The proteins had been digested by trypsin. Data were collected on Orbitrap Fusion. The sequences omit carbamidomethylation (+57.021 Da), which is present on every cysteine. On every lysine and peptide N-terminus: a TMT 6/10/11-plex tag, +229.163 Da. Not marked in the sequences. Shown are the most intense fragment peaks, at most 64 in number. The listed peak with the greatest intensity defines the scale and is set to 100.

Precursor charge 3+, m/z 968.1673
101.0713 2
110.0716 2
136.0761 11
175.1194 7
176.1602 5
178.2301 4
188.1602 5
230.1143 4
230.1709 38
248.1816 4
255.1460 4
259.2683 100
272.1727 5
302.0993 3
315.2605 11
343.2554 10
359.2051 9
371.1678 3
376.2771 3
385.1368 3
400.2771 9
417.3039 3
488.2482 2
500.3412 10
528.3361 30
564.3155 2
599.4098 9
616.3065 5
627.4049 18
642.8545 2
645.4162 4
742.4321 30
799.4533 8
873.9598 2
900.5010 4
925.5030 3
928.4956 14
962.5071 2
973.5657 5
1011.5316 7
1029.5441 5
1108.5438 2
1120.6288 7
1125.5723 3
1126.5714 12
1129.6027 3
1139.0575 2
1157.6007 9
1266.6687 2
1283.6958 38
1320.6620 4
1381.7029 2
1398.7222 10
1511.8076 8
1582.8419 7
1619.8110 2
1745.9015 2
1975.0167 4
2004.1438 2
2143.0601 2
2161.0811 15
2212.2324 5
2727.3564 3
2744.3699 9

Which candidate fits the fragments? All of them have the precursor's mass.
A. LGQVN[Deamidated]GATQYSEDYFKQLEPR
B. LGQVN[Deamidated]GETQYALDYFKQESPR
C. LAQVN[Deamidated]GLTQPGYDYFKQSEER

Option B. Ion types: b and y; matched: 9 for A, 25 for B and 2 for C.

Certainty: almost certain
Peak annotations:
101.0713  Imm-Q
136.0761  Imm-Y
175.1194  y1+
230.1143  int(TQ)
230.1709  intact tag
255.1460  y2-NH3+
272.1727  y2+
302.0993  int(N[Deamidated]GE)
315.2605  a1+
343.2554  b1+
359.2051  y3+
400.2771  b2+
488.2482  y4+
500.3412  a3+
528.3361  b3+
599.4098  a4+
616.3065  y5+
627.4049  b4+
742.4321  b5+
799.4533  b6+
900.5010  a7+
928.4956  b7+
962.5071  p-NH3+++
973.5657  y6+
1011.5316  b8-H2O+
1029.5441  b8+
1120.6288  y7+
1129.6027  a9+
1157.6007  b9+
1266.6687  y8-NH3+
1283.6958  y8+
1320.6620  b10+
1381.7029  y9-NH3+
1398.7222  y9+
1511.8076  y10+
1582.8419  y11+
1619.8110  b13+
1745.9015  y12+
1975.0167  y14+
2143.0601  y16-H2O+
2161.0811  y16+